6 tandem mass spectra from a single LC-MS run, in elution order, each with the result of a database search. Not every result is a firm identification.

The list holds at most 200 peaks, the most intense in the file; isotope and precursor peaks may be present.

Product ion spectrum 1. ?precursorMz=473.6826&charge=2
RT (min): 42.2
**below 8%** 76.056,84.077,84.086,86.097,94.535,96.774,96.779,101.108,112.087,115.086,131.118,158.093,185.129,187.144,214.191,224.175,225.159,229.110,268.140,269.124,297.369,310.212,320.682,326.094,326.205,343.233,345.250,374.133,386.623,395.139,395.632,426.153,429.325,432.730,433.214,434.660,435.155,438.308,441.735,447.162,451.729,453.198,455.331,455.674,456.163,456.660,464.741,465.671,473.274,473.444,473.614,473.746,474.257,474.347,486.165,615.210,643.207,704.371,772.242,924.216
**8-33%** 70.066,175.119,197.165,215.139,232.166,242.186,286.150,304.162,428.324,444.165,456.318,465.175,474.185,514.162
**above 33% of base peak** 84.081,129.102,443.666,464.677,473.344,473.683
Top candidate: AQFEEER, carrying a calcium ion in place of two protons (+37.947 Da) at an undetermined site
Conf.: 0.85
Competing matches: none
Observed mass: 945.351 Da
Identified fragments:
175.119  y1
304.162  y2
374.133  y5++
514.162  b4
643.207  b5
772.242  b6
158.093  y1-NH3
286.150  y2-H2O
486.165  a4
615.210  a5
464.677  parent-H2O++
473.683  parent++
112.087  Imm-R-NH3
465.175  parent-H2O++ isotope
474.185  parent++ isotope

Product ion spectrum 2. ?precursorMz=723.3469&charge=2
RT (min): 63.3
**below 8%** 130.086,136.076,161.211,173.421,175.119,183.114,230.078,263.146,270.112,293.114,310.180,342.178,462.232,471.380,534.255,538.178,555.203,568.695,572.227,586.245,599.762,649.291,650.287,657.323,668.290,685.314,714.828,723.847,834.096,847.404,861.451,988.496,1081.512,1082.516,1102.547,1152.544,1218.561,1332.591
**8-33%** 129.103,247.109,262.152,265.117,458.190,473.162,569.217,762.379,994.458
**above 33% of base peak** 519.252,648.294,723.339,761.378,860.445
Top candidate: IN(+0.98)DNQVIEGAESR
Conf.: 0.80
Competing matches: INDN(+0.98)QVIEGAESR, probability 0.05
Localization is not certain.
Observed mass: 1444.679 Da
Identified fragments, taking the likeliest candidate:
175.119  y1
262.152  y2
462.232  y4
519.252  y5
648.294  y6
761.378  y7
860.445  y8
988.496  y9
1102.547  y10
1332.591  y12
458.190  b4
586.245  b5
685.314  b6
569.217  b5-NH3
668.290  b6-NH3
657.323  a6
714.828  parent-NH3++
230.078  int DN
342.178  int NQV
473.162  int N(+0.98)DNQ
762.379  y7 isotope
861.451  y8 isotope

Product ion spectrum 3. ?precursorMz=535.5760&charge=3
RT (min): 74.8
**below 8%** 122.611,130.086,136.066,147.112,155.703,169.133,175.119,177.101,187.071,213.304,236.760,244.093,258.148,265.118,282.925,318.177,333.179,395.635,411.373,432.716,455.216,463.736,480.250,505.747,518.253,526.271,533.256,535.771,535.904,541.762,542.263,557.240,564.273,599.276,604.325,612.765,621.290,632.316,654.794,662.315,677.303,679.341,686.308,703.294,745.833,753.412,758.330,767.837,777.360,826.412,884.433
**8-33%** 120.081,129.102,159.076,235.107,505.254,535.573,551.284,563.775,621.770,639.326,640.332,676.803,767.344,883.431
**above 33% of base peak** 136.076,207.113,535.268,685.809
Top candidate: none found
Observed mass: 1603.706 Da

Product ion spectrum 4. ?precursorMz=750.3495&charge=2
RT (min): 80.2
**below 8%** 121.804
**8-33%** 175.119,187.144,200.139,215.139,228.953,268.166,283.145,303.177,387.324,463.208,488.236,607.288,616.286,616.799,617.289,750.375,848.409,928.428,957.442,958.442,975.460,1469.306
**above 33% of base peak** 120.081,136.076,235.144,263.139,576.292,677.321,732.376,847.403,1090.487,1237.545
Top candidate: VYFDQN(+0.98)GVLC(+57.02)QR
Conf.: 0.99
Competing matches: none
Molecular formula: C65H98N18O21S
Error: -2.0 ppm
Observed mass: 1498.684 Da
Identified fragments:
175.119  y1
303.177  y2
463.208  y3
576.292  y4
732.376  y6
847.403  y7
975.460  y8
488.236  y8++
1090.487  y9
1237.545  y10
263.139  b2
958.442  y8-NH3
235.144  a2
120.081  Imm-F
136.076  Imm-Y
848.409  y7 isotope

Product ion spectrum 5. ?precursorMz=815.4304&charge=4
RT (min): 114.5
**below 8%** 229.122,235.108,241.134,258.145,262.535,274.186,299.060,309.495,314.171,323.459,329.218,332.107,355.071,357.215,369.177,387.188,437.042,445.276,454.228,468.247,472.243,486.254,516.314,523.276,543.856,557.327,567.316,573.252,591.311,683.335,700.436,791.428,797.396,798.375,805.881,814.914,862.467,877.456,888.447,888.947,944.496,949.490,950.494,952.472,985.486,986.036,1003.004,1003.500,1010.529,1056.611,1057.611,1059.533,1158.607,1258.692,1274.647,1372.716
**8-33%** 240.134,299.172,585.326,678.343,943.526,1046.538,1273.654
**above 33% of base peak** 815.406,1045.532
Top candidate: AQVINTNSLSLITQN(+0.98)NINKNQSALSSSIER
Conf.: 0.20
Competing matches: AQVINTNSLSLITQNNINKN(+0.98)QSALSSSIER, probability 0.20; AQVINTNSLSLITQNN(+0.98)INKNQSALSSSIER, probability 0.20; AQVINTNSLSLITQNNIN(+0.98)KNQSALSSSIER, probability 0.20
Localization is not certain.
Observed mass: 3257.692 Da
Identified fragments, taking the likeliest candidate:
591.311  y5
678.343  y6
791.428  y7
862.467  y8
949.490  y9
888.447  y16++
952.472  y17++
1003.004  y18++
1059.533  y19++
299.172  b3
1010.529  b10-H2O
888.947  y16++ isotope
950.494  y9 isotope
1003.500  y18++ isotope

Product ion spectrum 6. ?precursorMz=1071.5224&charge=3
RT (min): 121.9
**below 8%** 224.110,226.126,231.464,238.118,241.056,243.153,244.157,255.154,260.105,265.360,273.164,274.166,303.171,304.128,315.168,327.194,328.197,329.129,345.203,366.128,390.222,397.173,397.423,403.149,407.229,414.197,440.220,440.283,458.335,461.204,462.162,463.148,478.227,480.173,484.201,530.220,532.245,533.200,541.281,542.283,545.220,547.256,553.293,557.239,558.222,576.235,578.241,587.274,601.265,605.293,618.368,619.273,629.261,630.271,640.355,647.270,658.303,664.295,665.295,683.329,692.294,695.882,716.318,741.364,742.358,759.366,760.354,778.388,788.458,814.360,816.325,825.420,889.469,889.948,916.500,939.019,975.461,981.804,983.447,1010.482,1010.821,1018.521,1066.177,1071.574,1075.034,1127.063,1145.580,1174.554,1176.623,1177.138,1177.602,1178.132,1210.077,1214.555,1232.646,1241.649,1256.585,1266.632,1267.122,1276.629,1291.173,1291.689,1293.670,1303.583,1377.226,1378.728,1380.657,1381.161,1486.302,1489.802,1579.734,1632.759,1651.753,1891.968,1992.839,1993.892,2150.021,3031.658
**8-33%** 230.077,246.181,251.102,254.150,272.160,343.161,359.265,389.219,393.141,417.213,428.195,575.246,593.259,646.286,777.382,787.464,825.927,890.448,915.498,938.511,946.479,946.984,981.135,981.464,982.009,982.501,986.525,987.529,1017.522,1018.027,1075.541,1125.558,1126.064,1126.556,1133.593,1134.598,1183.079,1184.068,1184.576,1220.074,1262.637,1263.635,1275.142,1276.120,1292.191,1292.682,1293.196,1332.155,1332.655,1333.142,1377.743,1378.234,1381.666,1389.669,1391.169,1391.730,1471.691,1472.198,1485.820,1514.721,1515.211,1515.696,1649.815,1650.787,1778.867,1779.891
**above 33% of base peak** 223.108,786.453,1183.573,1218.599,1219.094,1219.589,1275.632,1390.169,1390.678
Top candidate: ALSYN(+0.98)NIADTDAALEC(+57.02)VKEFAEPAC(+57.02)VIVK
Conf.: 0.70
Competing matches: ALSYNN(+0.98)IADTDAALEC(+57.02)VKEFAEPAC(+57.02)VIVK, probability 0.30
Localization is not certain.
Observed mass: 3211.545 Da
Identified fragments, taking the likeliest candidate:
246.181  y2
359.265  y3
458.335  y4
618.368  y5
345.203  y6++
786.453  y7
915.498  y8
986.525  y9
1133.593  y10
1262.637  y11
695.882  y12++
1489.802  y13
1649.815  y14
825.420  y14++
1778.867  y15
889.948  y15++
1891.968  y16
946.479  y16++
982.009  y17++
1017.522  y18++
1075.034  y19++
1125.558  y20++
1183.079  y21++
1218.599  y22++
1275.142  y23++
1332.155  y24++
1389.669  y25++
981.135  y26+++
1514.721  y27++
272.160  b3
664.295  b6
777.382  b7
1174.554  y21-NH3++
1210.077  y22-NH3++
1266.632  y23-NH3++
1380.657  y25-H2O++
1381.161  y25-NH3++
254.150  b3-H2O
417.213  b4-H2O
532.245  b5-H2O
646.286  b6-H2O
647.270  b6-NH3
759.366  b7-H2O
760.354  b7-NH3
1303.583  b13-H2O
223.108  int SY-CO
230.077  int N(+0.98)N
251.102  int SY
260.105  int C(+57.02)V
329.129  int PAC(+57.02)
343.161  int N(+0.98)NI
366.128  int SYN(+0.98)
393.141  int YN(+0.98)N
403.149  int ADTD
414.197  int N(+0.98)NIA
428.195  int PAC(+57.02)V
480.173  int SYN(+0.98)N
541.281  int PAC(+57.02)VI
224.110  int SY-CO isotope
255.154  b3-H2O isotope
273.164  b3 isotope
274.166  b3 2nd isotope
542.283  int PAC(+57.02)VI isotope
665.295  b6 isotope
778.388  b7 isotope
890.448  y15++ isotope
916.500  y8 isotope
946.984  y16++ isotope
981.464  y26+++ isotope
981.804  y26+++ 2nd isotope
987.529  y9 isotope
1018.027  y18++ isotope
1018.521  y18++ 2nd isotope
1075.541  y19++ isotope
1126.064  y20++ isotope
1126.556  y20++ 2nd isotope
1127.063  y20++ 3rd isotope
1134.598  y10 isotope
1183.573  y21++ isotope
1184.068  y21++ 2nd isotope
1184.576  y21++ 3rd isotope
1219.094  y22++ isotope
1219.589  y22++ 2nd isotope
1263.635  y11 isotope
1332.655  y24++ isotope
1381.666  y25-NH3++ isotope
1390.169  y25++ isotope
1390.678  y25++ 2nd isotope
1391.169  y25++ 3rd isotope
1515.211  y27++ isotope

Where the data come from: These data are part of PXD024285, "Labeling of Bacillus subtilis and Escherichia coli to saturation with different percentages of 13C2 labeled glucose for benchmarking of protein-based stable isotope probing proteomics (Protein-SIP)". The study's record names Escherichia coli and Bacillus subtilis subsp. subtilis 6051-HGW. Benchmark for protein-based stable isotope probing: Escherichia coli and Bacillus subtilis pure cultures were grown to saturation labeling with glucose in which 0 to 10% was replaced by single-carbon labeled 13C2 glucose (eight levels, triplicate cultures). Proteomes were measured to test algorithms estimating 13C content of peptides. The digest was prepared with trypsin. Fragmentation was carried out by HCD, with Q Exactive Plus as the instrument.